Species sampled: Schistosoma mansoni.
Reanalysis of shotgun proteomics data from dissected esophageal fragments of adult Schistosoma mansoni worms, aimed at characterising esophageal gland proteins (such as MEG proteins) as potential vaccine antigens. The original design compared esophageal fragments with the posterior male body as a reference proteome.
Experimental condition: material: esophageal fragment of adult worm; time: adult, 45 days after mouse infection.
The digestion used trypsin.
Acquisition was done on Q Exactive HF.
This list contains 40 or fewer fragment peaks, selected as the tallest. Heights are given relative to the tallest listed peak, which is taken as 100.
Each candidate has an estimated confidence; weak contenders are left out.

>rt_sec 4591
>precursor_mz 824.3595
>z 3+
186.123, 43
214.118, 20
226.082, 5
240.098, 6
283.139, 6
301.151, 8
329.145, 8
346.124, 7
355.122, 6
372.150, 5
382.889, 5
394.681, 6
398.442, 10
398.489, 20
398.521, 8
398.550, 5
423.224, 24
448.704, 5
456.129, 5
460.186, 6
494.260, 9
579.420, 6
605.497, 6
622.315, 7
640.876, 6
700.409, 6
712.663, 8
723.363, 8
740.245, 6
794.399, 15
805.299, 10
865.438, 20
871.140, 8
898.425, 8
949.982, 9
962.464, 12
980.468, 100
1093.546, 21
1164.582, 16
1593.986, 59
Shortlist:
- NVDMSEEMQQDAIDAATQAFEK: secure
Mods: none; Molecular formula: C101H159N27O41S2; Theoretical neutral mass: 2470.0628 Da; Error: -2.5 ppm; Intensity explained: 62%; Bonds covered: 13 of 21; Protein match: Dynein light chain (A0A5K4F7F9); Position in protein: 12-33
Peaks accounted for:
423.224 y3
494.260 y4
622.315 y5
723.363 y6
794.399 y7
865.438 y8
980.468 y9
1093.546 y10
1164.582 y11
214.118 b2
329.145 b3
460.186 b4
805.299 b7
962.464 y9-H2O
186.123 a2
301.151 a3
346.124 int SEE
372.150 int QQD